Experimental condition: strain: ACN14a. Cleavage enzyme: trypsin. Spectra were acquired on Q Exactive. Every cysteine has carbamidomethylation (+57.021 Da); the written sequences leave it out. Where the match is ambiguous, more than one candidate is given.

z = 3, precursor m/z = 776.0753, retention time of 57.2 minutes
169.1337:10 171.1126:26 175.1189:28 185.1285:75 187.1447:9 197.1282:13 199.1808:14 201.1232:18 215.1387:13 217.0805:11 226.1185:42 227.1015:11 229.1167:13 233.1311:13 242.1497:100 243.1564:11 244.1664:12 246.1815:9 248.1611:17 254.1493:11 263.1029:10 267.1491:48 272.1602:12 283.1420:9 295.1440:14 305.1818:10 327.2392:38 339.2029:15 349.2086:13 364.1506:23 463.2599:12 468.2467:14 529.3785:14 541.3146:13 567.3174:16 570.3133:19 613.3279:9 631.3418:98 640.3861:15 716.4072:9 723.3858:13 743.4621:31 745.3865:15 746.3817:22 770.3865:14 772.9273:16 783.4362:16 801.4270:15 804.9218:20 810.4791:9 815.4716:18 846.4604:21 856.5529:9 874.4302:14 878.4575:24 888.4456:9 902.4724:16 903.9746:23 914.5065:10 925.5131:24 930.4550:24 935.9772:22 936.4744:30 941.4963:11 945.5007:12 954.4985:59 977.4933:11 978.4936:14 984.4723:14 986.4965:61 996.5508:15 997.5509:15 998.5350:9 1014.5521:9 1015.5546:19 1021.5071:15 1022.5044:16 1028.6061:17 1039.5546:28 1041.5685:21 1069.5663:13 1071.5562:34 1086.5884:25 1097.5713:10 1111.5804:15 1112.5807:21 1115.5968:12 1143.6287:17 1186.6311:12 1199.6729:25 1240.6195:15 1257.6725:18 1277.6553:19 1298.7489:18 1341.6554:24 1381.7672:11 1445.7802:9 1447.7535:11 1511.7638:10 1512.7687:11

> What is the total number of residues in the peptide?
21 residues.

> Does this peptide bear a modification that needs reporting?
Yes. Reportable: oxidation on M9.

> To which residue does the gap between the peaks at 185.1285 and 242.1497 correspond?
Gap: 57.0212 | Match: glycine (G) | Residue mass: 57.0215

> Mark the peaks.
y(2) = 248.1611, y(3) = 349.2086, y(4) = 463.2599, y(6) = 631.3418, y(8) = 902.4724, y(9) = 1015.5546, y(10) = 1086.5884, y(11) = 1199.6729, y(12) = 1298.7489, y(13) = 1445.7802, y(13)^2 = 723.3858, y(14)^2 = 804.9218, y(15)^2 = 878.4575, y(16)^2 = 935.9772, y(17)^2 = 986.4965, y(19)^2 = 1071.5562, b(2) = 185.1285, b(3) = 242.1497, b(11) = 1240.6195, y(6)-H2O = 613.3279, y(9)-H2O = 997.5509, y(9)-NH3 = 998.5350, y(10)-NH3 = 1069.5663, y(14)-CH4SO^2 = 772.9273, y(15)-CH4SO^2 = 846.4604, y(16)-CH4SO^2 = 903.9746, y(17)-CH4SO^2 = 954.4985, y(17)-H2O^2 = 977.4933, y(19)-CH4SO^2 = 1039.5546, b(16)-NH3^2 = 888.4456, internal-GIT-H2O = 254.1493, internal-GIT = 272.1602, internal-PAN = 283.1420, internal-TDF = 364.1506, y(16)^2 13C = 936.4744

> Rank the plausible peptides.
ALGITDFYM[+15.9949]VLALRDPANTTK (confident)

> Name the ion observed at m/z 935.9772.
Assignment for m/z 935.9772: y(16)^2, i.e. the last 16 residues (DFYMVLALRDPANTTK), charge 2+.

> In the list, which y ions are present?
y2, y3, y4, y6, y8, y9, y10, y11, y12, y13, y14, y15, y16, y17 and y19.

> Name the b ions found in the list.
b2, b3 and b11.